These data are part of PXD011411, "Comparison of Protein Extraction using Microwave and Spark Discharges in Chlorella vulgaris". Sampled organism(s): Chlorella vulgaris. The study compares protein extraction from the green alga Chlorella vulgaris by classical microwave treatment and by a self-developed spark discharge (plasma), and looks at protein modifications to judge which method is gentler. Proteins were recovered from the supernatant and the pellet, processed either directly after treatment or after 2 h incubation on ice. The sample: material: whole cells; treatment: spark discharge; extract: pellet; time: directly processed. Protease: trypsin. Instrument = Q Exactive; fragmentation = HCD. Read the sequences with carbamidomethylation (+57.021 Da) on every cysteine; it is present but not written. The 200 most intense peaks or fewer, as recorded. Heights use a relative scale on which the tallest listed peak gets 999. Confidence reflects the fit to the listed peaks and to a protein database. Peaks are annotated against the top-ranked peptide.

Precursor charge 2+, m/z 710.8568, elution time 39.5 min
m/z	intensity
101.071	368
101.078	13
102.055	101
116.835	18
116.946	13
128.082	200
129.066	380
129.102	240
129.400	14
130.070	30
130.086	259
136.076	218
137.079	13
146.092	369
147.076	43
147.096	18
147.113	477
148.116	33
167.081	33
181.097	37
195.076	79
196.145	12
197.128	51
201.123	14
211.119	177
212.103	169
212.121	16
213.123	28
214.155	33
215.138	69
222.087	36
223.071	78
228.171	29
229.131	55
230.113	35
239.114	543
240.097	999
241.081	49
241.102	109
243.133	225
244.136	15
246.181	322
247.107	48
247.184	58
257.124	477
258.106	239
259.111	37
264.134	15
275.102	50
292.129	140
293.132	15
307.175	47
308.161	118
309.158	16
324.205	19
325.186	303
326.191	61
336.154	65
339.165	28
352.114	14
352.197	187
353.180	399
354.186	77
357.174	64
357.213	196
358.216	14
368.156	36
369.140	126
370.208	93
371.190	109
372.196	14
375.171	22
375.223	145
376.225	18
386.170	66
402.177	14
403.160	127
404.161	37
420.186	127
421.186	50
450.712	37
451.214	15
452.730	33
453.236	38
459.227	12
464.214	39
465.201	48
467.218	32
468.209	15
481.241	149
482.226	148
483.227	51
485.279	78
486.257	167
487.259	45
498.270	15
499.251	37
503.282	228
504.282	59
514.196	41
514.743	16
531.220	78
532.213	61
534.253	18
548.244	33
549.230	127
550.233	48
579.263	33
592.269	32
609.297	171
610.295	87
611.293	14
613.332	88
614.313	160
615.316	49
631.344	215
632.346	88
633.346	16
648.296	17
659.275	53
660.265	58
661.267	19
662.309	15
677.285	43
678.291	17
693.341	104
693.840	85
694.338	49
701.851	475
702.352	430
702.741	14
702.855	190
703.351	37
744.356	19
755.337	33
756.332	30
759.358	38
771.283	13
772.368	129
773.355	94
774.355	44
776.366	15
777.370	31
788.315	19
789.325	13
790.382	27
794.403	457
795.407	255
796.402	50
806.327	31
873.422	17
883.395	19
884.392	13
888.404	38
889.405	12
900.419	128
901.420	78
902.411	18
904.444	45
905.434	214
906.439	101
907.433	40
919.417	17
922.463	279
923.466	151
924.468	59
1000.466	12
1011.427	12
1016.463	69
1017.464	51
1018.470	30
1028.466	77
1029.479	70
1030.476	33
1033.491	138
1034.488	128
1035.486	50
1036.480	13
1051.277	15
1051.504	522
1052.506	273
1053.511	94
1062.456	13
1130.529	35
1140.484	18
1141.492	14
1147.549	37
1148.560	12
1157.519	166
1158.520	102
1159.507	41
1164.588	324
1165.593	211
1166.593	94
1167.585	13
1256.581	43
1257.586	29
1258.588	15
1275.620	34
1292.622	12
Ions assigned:
101.07  a1
102.06  imm E
129.10  y1-H2O
130.09  y1-NH3
136.08  imm Y
137.08  imm Y isotope
147.11  y1
148.12  y1 isotope
215.14  internal IE-CO
228.17  y2-H2O
229.13  a2
230.11  internal EQ-CO
239.11  b2-H2O
240.10  b2-NH3
241.10  b2-NH3 isotope
243.13  internal IE
244.14  internal IE isotope
246.18  y2
247.18  y2 isotope
257.12  b2
258.11  internal EQ
259.11  internal EQ isotope
264.13  internal QY-CO
292.13  internal QY
293.13  internal QY isotope
339.17  internal QEV-H2O
352.20  b3-H2O
353.18  b3-NH3
354.19  b3-NH3 isotope
357.17  internal QEV
357.21  y3-H2O
358.22  y3-H2O isotope
370.21  b3
371.19  internal QIE
372.20  internal QIE isotope
375.22  y3
376.23  y3 isotope
420.19  internal QYQ
421.19  internal QYQ isotope
452.73  y7-H2O^2
481.24  b4-H2O
482.23  b4-NH3
483.23  b4-NH3 isotope
486.26  y4-NH3
487.26  y4-NH3 isotope
499.25  b4
503.28  y4
504.28  y4 isotope
534.25  internal IEQY
548.24  internal QYQQ
549.23  internal EQYQ
550.23  internal EQYQ isotope
609.30  b5-H2O
613.33  y5-H2O
614.31  y5-NH3
615.32  y5-NH3 isotope
631.34  y5
632.35  y5 isotope
633.35  y5 2nd isotope
701.85  precursor-H2O^2
702.35  precursor-H2O^2 isotope
702.86  precursor-H2O^2 2nd isotope
703.35  precursor-H2O^2 3rd isotope
772.37  b6-H2O
777.37  y6-NH3
794.40  y6
795.41  y6 isotope
900.42  b7-H2O
901.42  b7-H2O isotope
904.44  y7-H2O
905.43  y7-NH3
906.44  y7-NH3 isotope
922.46  y7
923.47  y7 isotope
924.47  y7 2nd isotope
1033.49  y8-H2O
1034.49  y8-H2O isotope
1035.49  y8-H2O 2nd isotope
1036.48  y8-H2O 3rd isotope
1051.50  y8
1052.51  y8 isotope
1053.51  y8 2nd isotope
1157.52  b9-H2O
1158.52  b9-H2O isotope
1164.59  y9
1165.59  y9 isotope
1166.59  y9 2nd isotope
1256.58  b10-H2O
1257.59  b10-H2O isotope
1258.59  b10-H2O 2nd isotope
1275.62  y10-NH3
Putative IDs:
1. QQIEQYQQEVK (prob. 0.99)
PTMs: none | Formula: C61H97N17O22 | Share of listed intensity explained: 72% | Bond coverage: 9 of 10 | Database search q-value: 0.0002 | Source protein: ATP synthase subunit alpha, chloroplastic (atpA, P56294) | Position in protein: 15-25 | Species: Chlorella vulgaris | Precursor neutral mass: 1419.699 Da